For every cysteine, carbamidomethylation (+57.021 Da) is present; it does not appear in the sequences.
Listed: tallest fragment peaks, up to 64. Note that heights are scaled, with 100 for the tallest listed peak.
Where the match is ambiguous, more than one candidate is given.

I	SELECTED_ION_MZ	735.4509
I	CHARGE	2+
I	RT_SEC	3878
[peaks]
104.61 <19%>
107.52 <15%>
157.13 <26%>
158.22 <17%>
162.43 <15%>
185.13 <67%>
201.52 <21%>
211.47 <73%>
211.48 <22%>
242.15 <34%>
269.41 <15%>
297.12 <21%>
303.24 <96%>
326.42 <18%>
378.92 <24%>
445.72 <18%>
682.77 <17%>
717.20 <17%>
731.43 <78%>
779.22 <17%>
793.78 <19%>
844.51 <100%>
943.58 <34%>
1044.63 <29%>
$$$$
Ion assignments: 731.43 (y7), 844.51 (y8), 943.58 (y9), 1044.63 (y10), 185.13 (b2), 157.13 (a2), 242.15 (int LQ)
First choice: LALQTVLGTAELIK
Estimated probability: 90%
Competing matches: none found
Calculated mass: 1468.8865 Da | Intensity explained: 45% | Backbone bonds with an ion: 5 of 13 | Order taken from the database: L1-A2, L3-Q4, G8-K14

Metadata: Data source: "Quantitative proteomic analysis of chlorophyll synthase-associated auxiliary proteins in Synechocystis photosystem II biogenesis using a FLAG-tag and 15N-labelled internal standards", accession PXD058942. Sample species: Synechocystis sp. PCC 6803. Thylakoid membranes solubilized with dodecyl-maltoside and glycol-diosgenin; anti-FLAG immunoaffinity purification of FLAG-ChlG; eluate spiked with 15N-labelled concatenated peptide standard; Lys-C/trypsin digestion; LC-MS/MS on Q Exactive HF. Sample conditions: strain: FLAG-ChlG/ΔchlG/ΔhliC; genotype: FLAG-tagged ChlG, chlG deletion, hliC knockout; material: thylakoid membranes; treatment: high light (300 µmol photons m-2 s-1); time: 2 h high light; medium: BG11; extract: anti-FLAG pulldown of FLAG-ChlG complexes. The peptides come from proteins digested with trypsin. The data come from Q Exactive HF.